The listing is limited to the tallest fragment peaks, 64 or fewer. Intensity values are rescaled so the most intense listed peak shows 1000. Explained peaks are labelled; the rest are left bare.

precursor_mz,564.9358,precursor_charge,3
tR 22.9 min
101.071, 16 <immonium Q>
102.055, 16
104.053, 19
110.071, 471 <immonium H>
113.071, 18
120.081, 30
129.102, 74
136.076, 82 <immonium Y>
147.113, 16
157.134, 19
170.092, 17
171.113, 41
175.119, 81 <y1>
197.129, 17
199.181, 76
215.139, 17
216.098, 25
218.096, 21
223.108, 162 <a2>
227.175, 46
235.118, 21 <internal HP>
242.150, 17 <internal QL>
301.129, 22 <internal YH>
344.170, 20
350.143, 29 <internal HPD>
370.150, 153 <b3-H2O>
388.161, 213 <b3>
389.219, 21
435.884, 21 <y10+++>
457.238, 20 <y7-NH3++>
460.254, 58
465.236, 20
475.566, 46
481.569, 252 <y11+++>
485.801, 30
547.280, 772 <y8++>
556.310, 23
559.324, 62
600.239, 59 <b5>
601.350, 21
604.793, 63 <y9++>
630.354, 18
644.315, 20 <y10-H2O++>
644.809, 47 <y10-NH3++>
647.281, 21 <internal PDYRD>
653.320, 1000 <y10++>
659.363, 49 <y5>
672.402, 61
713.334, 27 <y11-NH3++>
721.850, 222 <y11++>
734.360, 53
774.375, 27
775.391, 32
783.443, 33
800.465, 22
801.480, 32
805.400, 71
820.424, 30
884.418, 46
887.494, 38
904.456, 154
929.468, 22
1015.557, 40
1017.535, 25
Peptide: SYHPDYRDGWQLR
Certainty: confident, 99%
Mods: none
Formula: C76H105N23O22
Taxon: Akkermansia muciniphila
Observed mass: 1691.786 Da
Residues whose order the peaks leave open: S1-Y2, Y6-D8, G9-L12

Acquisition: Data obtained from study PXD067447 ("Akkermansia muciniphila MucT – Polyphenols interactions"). Sample from Akkermansia muciniphila ATCC BAA-835. The sample: strain: MucT (ATCC BAA-835); material: cells; medium: basal medium; treatment: vehicle control; time: 12 h. Enzyme: trypsin. Which instrument and fragmentation? Orbitrap Exploris 480 and HCD.